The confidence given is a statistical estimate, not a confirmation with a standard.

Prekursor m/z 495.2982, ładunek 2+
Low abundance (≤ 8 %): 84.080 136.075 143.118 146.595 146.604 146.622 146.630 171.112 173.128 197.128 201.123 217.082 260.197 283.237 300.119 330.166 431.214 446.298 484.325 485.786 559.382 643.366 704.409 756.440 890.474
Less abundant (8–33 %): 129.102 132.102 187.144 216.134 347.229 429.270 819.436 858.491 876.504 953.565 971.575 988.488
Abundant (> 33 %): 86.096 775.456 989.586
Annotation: 132.10 y1, 260.20 y2, 347.23 y3, 446.30 y4, 559.38 y5, 775.46 y7, 876.50 y8, 431.21 b4, 643.37 b6, 858.49 b8, 429.27 y4-NH3, 197.13 b2-H2O, 187.14 a2, 989.59 parent, 216.13 int SK, 217.08 int SE, 330.17 int SEL, 84.08 imm. K-NH3, 86.10 imm. L/I
Leading candidate: ITSELVSKI, 99%
Mods: none; Calculated monoisotopic mass: 988.5805 Da; Intensity explained: 72%; Bonds covered: 7 of 8; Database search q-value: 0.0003; Measured neutral mass: 988.582 Da; Stretches of unproven order: S3-E4

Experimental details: Sample origin: Homo sapiens. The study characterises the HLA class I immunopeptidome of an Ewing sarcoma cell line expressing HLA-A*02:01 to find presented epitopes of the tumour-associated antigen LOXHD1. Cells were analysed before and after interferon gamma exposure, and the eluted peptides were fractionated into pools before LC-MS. Conditions of this sample: run type: fraction series; strain: SK-N-MC expressing HLA-A*02:01; material: cells; health: Ewing sarcoma; treatment: untreated; extract: HLA class I peptides (bb7.2 immunoprecipitation); fraction: 10. Measurement was carried out with no protease digestion. Instrument used: Orbitrap Fusion.